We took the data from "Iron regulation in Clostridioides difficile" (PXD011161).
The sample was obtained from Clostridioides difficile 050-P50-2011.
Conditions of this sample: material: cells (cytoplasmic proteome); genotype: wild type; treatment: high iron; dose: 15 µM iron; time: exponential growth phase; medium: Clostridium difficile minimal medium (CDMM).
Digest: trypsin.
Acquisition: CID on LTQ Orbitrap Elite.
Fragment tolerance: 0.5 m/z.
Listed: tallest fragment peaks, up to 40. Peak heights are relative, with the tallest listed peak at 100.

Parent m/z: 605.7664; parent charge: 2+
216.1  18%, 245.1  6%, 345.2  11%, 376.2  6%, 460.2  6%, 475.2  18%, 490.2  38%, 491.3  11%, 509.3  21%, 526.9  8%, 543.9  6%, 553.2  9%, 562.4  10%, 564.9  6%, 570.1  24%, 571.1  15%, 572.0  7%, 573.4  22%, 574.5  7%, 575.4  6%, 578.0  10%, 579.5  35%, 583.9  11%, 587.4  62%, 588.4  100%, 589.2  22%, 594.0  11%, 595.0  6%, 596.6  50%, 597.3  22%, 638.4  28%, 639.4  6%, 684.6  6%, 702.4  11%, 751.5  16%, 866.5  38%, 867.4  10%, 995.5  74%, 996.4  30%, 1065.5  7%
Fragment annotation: 509.3 (y(4)) | 638.4 (y(5)) | 751.5 (y(6)) | 376.2 (y(6)²⁺) | 866.5 (y(7)) | 995.5 (y(8)) | 562.4 (y(9)²⁺) | 216.1 (b(2)) | 345.2 (b(3)) | 460.2 (b(4)) | 573.4 (b(5)) | 702.4 (b(6)) | 684.6 (b(6)-H2O) | 596.6 (parent-H2O²⁺) | 574.5 (b(5)+i) | 639.4 (y(5)+i) | 867.4 (y(7)+i) | 996.4 (y(8)+i)
Likeliest peptide: SQEDLENM(+15.99)TK (near certain, 99%)
Chemical formula: C47H79N13O22S; Calculated monoisotopic mass: 1209.5183 Da; Error: -0.1 ppm; Intensity explained: 46%; Cleavages seen: 6 of 9; Order not shown by the fragments: N7-K10